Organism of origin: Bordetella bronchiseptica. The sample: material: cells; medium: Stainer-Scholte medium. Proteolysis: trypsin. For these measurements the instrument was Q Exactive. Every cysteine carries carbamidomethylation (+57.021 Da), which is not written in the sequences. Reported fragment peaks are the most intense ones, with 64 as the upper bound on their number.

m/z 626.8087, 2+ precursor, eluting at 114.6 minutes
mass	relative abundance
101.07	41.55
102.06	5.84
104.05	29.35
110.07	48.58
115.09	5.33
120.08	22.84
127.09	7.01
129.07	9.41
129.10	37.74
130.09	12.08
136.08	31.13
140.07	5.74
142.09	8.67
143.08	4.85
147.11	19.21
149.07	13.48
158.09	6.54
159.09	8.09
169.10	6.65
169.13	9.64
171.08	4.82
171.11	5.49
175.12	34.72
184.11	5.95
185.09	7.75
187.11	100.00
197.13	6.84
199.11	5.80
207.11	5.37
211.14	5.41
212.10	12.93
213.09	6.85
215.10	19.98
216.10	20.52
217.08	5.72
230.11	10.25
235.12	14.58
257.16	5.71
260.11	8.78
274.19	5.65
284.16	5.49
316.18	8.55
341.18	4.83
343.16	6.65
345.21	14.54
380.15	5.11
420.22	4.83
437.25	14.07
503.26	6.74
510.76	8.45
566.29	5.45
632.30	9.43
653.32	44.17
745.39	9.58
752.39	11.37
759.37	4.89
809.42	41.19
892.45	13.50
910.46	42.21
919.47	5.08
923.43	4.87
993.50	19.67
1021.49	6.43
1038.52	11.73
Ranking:
1. DVQTGVSEYVR (prob. 0.99)
PTMs: none; Elemental formula: C53H85N15O20; Theoretical neutral mass: 1251.6095 Da; Precursor error: -5.3 ppm; Share of listed intensity explained: 53%; Bonds covered: 9 of 10; Protein match: ADP-L-glycero-D-manno-heptose-6-epimerase (hldD, Q7WGU9); Species: Bordetella bronchiseptica; Neutral mass: 1251.603 Da
Marked peaks: 101.07 imm Q; 102.06 imm E; 136.08 imm Y; 158.09 y1-NH3+; 175.12 y1+; 187.11 a2+; 212.10 int. QT-H2O; 215.10 b2+; 217.08 int. SE; 230.11 int. QT; 257.16 y2-NH3+; 274.19 y2+; 343.16 b3+; 380.15 int. SEY; 420.22 y3-NH3+; 437.25 y3+; 510.76 y9-H2O++; 566.29 y4+; 653.32 y5+; 752.39 y6+; 809.42 y7+; 892.45 y8-H2O+; 910.46 y8+; 1021.49 y9-NH3+; 1038.52 y9+